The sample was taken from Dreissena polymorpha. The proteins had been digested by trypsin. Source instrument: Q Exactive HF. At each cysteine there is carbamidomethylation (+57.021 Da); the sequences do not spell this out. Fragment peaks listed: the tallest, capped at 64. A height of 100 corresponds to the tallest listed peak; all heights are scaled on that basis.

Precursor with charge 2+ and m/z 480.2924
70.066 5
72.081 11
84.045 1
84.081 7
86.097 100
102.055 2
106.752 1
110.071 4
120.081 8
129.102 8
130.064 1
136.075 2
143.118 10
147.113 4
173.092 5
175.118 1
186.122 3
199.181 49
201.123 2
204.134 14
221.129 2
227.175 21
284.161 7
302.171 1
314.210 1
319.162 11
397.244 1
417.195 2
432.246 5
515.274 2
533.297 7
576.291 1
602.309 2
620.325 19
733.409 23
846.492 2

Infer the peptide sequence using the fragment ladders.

The precursor, m/z 480.2924 with charge state 2+, has neutral mass 958.570 Da.

y ladder, read from the C-terminal end, beginning with water plus a proton (19.018):
y1 147.113: +128.095 = K
y2 204.134: +57.021 = G
y3 319.162: +115.028 = D
y4 432.246: +113.084 = L/I
y5 533.297: +101.051 = T
y6 620.325: +87.028 = S
y7 733.409: +113.084 = L/I
y8 846.492: +113.083 = L/I
Difference between MH+ and the last y ion: 113.09 = L/I

The spectrum matches LLISTLDGK, whose calculated mass is 958.570 Da. The ladders do not distinguish L from I.

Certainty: almost certain, 99%
Fragment assignments: 84.081 -> immonium K-NH3, 86.097 -> immonium L/I, 129.102 -> y1-H2O, 147.113 -> y1, 186.122 -> y2-H2O, 199.181 -> a2, 201.123 -> internal IS, 204.134 -> y2, 227.175 -> b2, 284.161 -> internal IST-H2O, 302.171 -> internal IST, 314.210 -> internal LIS, 319.162 -> y3, 417.195 -> internal STLD, 432.246 -> y4, 533.297 -> y5, 602.309 -> y6-H2O, 620.325 -> y6, 733.409 -> y7, 846.492 -> y8